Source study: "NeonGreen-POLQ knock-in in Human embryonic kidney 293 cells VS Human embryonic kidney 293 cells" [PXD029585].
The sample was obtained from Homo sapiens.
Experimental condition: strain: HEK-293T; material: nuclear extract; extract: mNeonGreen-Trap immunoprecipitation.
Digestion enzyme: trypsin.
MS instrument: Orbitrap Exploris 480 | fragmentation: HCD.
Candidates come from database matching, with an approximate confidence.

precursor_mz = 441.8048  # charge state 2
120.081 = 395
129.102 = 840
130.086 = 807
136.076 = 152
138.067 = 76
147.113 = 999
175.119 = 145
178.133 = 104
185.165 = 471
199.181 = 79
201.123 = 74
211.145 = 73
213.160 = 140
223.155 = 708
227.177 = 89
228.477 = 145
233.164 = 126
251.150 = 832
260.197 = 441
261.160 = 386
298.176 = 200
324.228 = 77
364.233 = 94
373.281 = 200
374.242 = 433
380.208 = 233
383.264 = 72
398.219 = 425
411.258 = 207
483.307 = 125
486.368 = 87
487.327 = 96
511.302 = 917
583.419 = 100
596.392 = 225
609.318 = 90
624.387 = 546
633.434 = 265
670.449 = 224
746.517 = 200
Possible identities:
  VLSPLIIK - high, 99%
Mods: none | Formula: C43H79N9O10 | Calculated monoisotopic mass: 881.5950 Da | Explained intensity: 41% | Protein match: E3 ubiquitin-protein ligase RNF169 (RNF169, Q8NCN4) | Protein positions: 401-408 | Protein's organism: Homo sapiens | Observed mass: 881.595 Da
Peaks accounted for:
147.113 → y(1)
129.102 → y(1)-H2O
130.086 → y(1)-NH3
185.165 → a(2)
260.197 → y(2)
670.449 → y(6)
411.258 → internal LSPL
298.176 → internal LSP
373.281 → y(3)
213.160 → b(2)
583.419 → y(5)
486.368 → y(4)
324.228 → internal PLI
383.264 → y(7)-H2O^2